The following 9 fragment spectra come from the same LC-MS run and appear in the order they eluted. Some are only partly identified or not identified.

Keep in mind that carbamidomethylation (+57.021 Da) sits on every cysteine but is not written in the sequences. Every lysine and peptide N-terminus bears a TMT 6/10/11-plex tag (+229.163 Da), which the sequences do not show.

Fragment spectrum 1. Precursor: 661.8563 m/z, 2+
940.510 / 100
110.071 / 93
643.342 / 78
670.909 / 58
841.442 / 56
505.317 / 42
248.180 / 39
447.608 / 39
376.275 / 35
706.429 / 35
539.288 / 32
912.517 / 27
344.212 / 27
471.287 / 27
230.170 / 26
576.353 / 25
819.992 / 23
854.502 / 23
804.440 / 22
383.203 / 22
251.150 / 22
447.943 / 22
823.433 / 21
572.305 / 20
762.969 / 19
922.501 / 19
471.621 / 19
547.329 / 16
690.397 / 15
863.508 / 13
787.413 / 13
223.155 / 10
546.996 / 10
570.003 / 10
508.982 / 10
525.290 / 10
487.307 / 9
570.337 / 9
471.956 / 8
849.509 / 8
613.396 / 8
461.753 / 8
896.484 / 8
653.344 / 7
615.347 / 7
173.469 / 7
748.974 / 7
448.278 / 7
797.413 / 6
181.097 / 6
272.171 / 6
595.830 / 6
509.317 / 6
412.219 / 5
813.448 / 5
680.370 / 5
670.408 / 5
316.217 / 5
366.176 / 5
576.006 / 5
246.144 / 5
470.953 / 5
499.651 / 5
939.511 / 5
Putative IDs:
1. NPMAPTVHLN	99%
Theoretical neutral mass: 1321.7015 Da | Explained intensity: 45% | Backbone bonds with an ion: 7 of 9 | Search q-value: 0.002 | Peptide ends: one end was not made by the enzyme | Residues the ladder does not order: P2-M3, P5-T6
Peak annotations: 246.144 y2, 383.203 y3, 680.370 y6, 344.212 b1, 572.305 b3, 643.342 b4, 841.442 b6, 940.510 b7, 539.288 b8++, 595.830 b9++, 366.176 y3-NH3, 823.433 b6-H2O, 922.501 b7-H2O, 316.217 a1, 615.347 a4, 813.448 a6, 912.517 a7, 653.344 p-NH3++, 110.071 immonium H, 230.170 tag ion

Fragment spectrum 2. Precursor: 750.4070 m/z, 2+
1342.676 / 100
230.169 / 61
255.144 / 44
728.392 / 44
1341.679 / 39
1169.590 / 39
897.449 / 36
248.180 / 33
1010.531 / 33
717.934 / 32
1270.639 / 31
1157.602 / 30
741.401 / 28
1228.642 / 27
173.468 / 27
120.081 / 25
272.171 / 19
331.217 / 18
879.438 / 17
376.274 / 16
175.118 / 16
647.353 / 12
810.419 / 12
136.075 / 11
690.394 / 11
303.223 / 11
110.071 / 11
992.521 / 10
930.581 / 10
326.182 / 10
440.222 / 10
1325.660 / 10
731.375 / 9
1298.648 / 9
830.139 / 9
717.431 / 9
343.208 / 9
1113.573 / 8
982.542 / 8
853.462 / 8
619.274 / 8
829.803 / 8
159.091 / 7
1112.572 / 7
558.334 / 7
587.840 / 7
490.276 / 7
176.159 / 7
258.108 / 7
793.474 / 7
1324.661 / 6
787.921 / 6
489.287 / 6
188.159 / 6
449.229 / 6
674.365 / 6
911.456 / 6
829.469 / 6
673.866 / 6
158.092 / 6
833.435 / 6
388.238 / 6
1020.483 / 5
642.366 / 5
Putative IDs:
1. TGTGTYSIFAPR	99%
Theoretical neutral mass: 1498.7983 Da | Explained intensity: 51% | Backbone bonds with an ion: 10 of 11 | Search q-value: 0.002 | Residues the ladder does not order: G4-T5
Peak annotations: 175.118 y1, 272.171 y2, 343.208 y3, 490.276 y4, 690.394 y6, 853.462 y7, 1112.572 y10, 1169.590 y11, 331.217 b1, 388.238 b2, 489.287 b3, 647.353 b5, 810.419 b6, 897.449 b7, 1010.531 b8, 1157.602 b9, 1228.642 b10, 158.092 y1-NH3, 255.144 y2-NH3, 326.182 y3-NH3, 879.438 b7-H2O, 992.521 b8-H2O, 303.223 a1, 982.542 a8, 741.401 p-H2O++, 120.081 immonium F, 136.075 immonium Y, 230.169 tag ion, 1113.573 y10 isotope

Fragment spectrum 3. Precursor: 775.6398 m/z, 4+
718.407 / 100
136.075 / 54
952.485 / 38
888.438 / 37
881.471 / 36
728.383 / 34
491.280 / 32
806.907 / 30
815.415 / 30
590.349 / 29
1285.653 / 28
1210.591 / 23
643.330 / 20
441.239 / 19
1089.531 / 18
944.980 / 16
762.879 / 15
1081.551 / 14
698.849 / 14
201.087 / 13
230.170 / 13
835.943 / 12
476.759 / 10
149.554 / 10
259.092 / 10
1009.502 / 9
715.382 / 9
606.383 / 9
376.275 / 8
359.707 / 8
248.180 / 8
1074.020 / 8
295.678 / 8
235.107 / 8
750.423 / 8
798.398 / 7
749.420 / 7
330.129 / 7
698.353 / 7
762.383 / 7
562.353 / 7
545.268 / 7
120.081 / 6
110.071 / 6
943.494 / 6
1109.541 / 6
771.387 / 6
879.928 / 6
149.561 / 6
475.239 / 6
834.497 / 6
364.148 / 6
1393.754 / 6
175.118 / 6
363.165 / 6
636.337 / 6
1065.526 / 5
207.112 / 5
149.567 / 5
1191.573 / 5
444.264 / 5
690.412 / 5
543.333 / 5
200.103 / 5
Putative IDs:
1. FNVQYAEELYAQQPVHHSPGVWNR as its M+1 isotope	99%
Theoretical neutral mass: 3097.5361 Da | Explained intensity: 76% | Backbone bonds with an ion: 15 of 23 | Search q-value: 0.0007 | Residues the ladder does not order: F1-N2, A6-E7, P14-V15, P19-V21, W22-N23
Peak annotations: 175.118 y1, 475.239 y3, 728.383 y6, 815.415 y7, 1089.531 y9, 545.268 y9++, 1285.653 y11, 643.330 y11++, 771.387 y13++, 806.907 y14++, 888.438 y15++, 944.980 y16++, 1009.502 y17++, 1109.541 y19++, 491.280 b2, 590.349 b3, 718.407 b4, 881.471 b5, 1081.551 b7, 1210.591 b8, 698.353 y12-H2O++, 698.849 y12-NH3++, 762.383 y13-H2O++, 762.879 y13-NH3++, 879.928 y15-NH3++, 1065.526 b16-NH3++, 562.353 a3, 690.412 a4, 200.103 int AQ, 201.087 int AE, 207.112 int YA-CO, 235.107 int YA, 259.092 int EE, 330.129 int AEE, 363.165 int QYA, 364.148 int YAE, 110.071 immonium H, 120.081 immonium F, 136.075 immonium Y, 230.170 tag ion

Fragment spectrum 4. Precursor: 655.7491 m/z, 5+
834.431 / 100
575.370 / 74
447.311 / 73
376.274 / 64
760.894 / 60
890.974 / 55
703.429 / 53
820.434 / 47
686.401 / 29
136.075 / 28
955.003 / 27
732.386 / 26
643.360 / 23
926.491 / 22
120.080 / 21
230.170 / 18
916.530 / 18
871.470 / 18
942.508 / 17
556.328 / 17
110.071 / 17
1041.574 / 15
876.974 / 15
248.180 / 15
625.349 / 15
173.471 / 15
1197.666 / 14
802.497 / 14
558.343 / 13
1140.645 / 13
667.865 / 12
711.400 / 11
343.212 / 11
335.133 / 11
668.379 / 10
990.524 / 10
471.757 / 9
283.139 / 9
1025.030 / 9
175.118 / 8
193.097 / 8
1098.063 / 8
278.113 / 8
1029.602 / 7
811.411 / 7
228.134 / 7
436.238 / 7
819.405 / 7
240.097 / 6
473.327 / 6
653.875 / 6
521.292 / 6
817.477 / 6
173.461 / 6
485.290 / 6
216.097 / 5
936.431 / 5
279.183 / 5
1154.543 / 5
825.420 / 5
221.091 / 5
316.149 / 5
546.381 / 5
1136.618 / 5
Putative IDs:
1. GPTASLDAVVGHEGFLAGASAGYNVQQAK as its M+1 isotope	99%
Theoretical neutral mass: 3272.7195 Da | Explained intensity: 79% | Backbone bonds with an ion: 23 of 28 | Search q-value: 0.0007 | Residues the ladder does not order: G1-T3, L6-D7, S20-A21, Y23-N24
Peak annotations: 376.274 y1, 447.311 y2, 575.370 y3, 703.429 y4, 802.497 y5, 1136.618 y8, 485.290 b3, 556.328 b4, 643.360 b5, 871.470 b7, 942.508 b8, 1041.574 b9, 1140.645 b10, 1197.666 b11, 667.865 b12++, 732.386 b13++, 760.894 b14++, 834.431 b15++, 890.974 b16++, 926.491 b17++, 955.003 b18++, 990.524 b19++, 1098.063 b22++, 558.343 y3-NH3, 686.401 y4-NH3, 625.349 b5-H2O, 825.420 b15-H2O++, 1025.030 b20-H2O++, 193.097 int GY-CO, 216.097 int GAS, 221.091 int GY, 228.134 int VQ, 278.113 int YN, 316.149 int SLD, 335.133 int GYN, 110.071 immonium H, 120.080 immonium F, 136.075 immonium Y, 230.170 tag ion

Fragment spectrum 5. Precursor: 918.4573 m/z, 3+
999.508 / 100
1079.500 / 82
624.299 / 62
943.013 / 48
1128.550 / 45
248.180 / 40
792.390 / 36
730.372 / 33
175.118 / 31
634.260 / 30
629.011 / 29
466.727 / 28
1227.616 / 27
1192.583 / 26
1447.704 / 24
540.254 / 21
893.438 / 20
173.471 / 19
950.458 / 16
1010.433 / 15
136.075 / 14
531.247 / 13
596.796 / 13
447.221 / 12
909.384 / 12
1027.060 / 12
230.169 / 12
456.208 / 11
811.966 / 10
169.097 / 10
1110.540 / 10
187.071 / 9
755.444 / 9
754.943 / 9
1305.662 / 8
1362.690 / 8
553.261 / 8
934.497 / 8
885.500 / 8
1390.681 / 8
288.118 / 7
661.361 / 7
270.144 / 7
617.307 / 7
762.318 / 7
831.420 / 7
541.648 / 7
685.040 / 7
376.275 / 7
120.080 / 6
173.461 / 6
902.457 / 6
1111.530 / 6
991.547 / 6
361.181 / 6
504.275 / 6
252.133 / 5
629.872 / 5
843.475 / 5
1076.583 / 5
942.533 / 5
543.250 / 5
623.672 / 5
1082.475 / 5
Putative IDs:
1. CYAPATGELLGYVEPATPETIDR as its M+1 isotope	99%
Theoretical neutral mass: 2751.3628 Da | Explained intensity: 60% | Backbone bonds with an ion: 17 of 22 | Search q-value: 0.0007 | Residues the ladder does not order: C1-Y2, P4-A5, P18-E19, T20-D22
Peak annotations: 175.118 y1, 504.275 y4, 730.372 y6, 831.420 y7, 902.457 y8, 999.508 y9, 1128.550 y10, 1227.616 y11, 1390.681 y12, 1447.704 y13, 553.261 b2, 624.299 b3, 792.390 b5, 893.438 b6, 950.458 b7, 1079.500 b8, 1192.583 b9, 1305.662 b10, 1362.690 b11, 1110.540 y10-H2O, 1111.530 y10-NH3, 169.097 int AP, 187.071 int GE, 252.133 int PAT-H2O, 270.144 int PAT, 288.118 int TGE, 456.208 int PATGE, 136.075 immonium Y, 230.169 tag ion

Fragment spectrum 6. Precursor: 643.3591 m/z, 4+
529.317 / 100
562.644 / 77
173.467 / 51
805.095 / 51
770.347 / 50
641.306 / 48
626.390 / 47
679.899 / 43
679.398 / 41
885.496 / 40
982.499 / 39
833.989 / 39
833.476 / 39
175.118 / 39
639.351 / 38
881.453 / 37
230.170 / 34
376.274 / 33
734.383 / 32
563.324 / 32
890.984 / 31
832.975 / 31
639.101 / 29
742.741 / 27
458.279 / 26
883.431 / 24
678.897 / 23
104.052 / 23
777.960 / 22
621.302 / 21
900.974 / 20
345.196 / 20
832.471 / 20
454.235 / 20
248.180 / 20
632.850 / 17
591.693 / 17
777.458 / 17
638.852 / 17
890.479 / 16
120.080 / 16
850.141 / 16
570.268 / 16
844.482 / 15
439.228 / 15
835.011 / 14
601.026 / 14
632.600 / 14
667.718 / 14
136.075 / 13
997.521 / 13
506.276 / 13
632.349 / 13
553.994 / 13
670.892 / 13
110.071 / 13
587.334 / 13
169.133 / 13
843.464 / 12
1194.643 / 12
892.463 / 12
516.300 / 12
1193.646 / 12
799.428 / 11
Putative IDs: no reliable match

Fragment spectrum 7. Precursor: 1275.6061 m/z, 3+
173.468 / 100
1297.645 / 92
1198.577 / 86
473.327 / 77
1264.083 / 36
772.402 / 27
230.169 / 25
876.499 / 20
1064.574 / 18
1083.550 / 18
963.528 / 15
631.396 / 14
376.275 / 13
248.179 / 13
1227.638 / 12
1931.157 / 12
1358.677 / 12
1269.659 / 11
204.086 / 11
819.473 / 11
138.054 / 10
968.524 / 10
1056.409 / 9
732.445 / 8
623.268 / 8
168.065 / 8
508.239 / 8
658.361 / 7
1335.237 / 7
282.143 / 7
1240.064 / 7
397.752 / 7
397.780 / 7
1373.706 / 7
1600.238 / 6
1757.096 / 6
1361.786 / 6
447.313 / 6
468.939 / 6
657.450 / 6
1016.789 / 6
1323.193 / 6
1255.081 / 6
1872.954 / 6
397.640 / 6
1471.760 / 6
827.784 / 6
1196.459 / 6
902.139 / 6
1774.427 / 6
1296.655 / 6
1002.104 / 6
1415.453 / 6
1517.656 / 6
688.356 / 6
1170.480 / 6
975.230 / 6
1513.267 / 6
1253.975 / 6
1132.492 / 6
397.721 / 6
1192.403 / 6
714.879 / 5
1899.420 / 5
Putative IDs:
1. LGEENPVDDVPPSPEDLCCIMYTSGSTGTPK as its M+1 isotope	99%
Theoretical neutral mass: 3822.8044 Da | Explained intensity: 59% | Backbone bonds with an ion: 17 of 30 | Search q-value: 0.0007 | Residues the ladder does not order: L1-E4, P6-V7, P11-C19, G28-T29
Peak annotations: 376.275 y1, 473.327 y2, 631.396 y4, 732.445 y5, 819.473 y6, 876.499 y7, 963.528 y8, 1064.574 y9, 1227.638 y10, 1358.677 y11, 1471.760 y12, 1264.083 y21++, 658.361 b4, 772.402 b5, 968.524 b7, 1083.550 b8, 1198.577 b9, 1297.645 b10, 1255.081 y21-H2O++, 282.143 int PPS, 508.239 int PPSPE, 623.268 int PPSPED, 230.169 tag ion

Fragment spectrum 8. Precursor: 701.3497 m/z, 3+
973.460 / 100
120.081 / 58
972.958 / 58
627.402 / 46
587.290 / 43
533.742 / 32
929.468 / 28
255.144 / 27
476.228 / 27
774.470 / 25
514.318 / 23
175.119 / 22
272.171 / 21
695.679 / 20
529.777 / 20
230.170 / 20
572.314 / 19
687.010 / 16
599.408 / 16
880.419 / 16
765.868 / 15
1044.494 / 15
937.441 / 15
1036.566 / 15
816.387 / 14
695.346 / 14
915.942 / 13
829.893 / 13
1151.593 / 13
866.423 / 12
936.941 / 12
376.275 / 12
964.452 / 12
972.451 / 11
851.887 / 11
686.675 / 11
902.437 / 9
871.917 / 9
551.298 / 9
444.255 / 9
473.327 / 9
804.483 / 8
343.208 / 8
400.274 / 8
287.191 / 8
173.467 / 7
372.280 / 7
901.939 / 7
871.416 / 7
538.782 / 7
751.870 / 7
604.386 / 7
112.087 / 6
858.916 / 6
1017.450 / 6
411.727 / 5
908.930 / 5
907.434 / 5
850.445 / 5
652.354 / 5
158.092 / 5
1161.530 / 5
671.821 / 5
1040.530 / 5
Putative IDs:
1. GIGGIFFDDLDEQTAPR and a sodium ion in place of a proton (+21.982 Da), position not fixed by the fragments	90%
Peak annotations: 175.119 y1, 272.171 y2, 343.208 y3, 444.255 y4, 572.314 y5, 816.387 y7, 929.468 y8, 533.742 y9++, 851.887 y15++, 287.191 b1, 400.274 b2, 514.318 b4, 627.402 b5, 774.470 b6, 1036.566 b8, 158.092 y1-NH3, 255.144 y2-NH3, 372.280 a2, 599.408 a5, 695.346 p-H2O+++, 695.679 p-NH3+++, 112.087 immonium R-NH3, 120.081 immonium F, 230.170 tag ion

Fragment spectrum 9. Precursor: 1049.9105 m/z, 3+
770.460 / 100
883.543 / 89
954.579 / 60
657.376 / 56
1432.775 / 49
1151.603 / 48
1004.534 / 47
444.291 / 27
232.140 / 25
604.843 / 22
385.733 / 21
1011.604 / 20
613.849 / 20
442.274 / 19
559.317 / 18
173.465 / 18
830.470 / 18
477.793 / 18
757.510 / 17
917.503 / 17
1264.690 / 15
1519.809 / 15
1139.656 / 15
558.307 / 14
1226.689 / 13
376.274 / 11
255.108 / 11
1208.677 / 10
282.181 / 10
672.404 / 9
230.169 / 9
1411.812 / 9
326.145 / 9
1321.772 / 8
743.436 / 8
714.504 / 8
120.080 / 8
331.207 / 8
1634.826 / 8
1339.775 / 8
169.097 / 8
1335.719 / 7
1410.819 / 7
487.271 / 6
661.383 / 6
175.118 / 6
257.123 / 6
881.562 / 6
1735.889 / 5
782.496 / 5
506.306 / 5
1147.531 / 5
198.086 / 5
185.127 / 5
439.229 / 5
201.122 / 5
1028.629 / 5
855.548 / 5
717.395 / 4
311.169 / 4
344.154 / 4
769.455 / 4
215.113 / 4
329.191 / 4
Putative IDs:
1. EQAVLIAGQSLATDSPALFSSSAIDLVGR as its M+2 isotope	90%
Theoretical neutral mass: 3144.6869 Da | Explained intensity: 78% | Backbone bonds with an ion: 27 of 28 | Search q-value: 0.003 | Residues the ladder does not order: E1-Q2
Peak annotations: 175.118 y1, 232.140 y2, 331.207 y3, 444.291 y4, 559.317 y5, 672.404 y6, 743.436 y7, 830.470 y8, 917.503 y9, 1004.534 y10, 1151.603 y11, 1264.690 y12, 1335.719 y13, 1432.775 y14, 1519.809 y15, 1634.826 y16, 1735.889 y17, 487.271 b2, 558.307 b3, 657.376 b4, 770.460 b5, 883.543 b6, 954.579 b7, 1011.604 b8, 1139.656 b9, 1226.689 b10, 1339.775 b11, 1410.819 b12, 215.113 y2-NH3, 1208.677 b10-H2O, 1321.772 b11-H2O, 855.548 a6, 169.097 int PA, 185.127 int IA, 201.122 int SL, 257.123 int AGQ, 282.181 int PAL, 344.154 int AGQS, 120.080 immonium F, 230.169 tag ion, 1411.812 b12 isotope

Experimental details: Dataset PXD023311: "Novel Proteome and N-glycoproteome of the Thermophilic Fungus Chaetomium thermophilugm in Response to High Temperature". The sample originates from Thermochaetoides thermophila. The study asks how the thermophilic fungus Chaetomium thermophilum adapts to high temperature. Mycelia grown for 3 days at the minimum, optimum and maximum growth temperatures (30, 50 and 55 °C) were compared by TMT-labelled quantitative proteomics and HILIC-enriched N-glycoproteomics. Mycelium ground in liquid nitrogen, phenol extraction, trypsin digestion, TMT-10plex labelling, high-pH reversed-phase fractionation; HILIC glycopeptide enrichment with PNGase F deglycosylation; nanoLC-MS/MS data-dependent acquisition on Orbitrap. The sample: strain: CGMCC 3.17990; material: mycelium; medium: CCM medium; time: 3 days growth; temperature: 30, 50 and 55 °C mixed in one TMT set; fraction: 10. Proteolysis: trypsin. The mass spectrometer used was Q Exactive Plus, with HCD as the fragmentation method.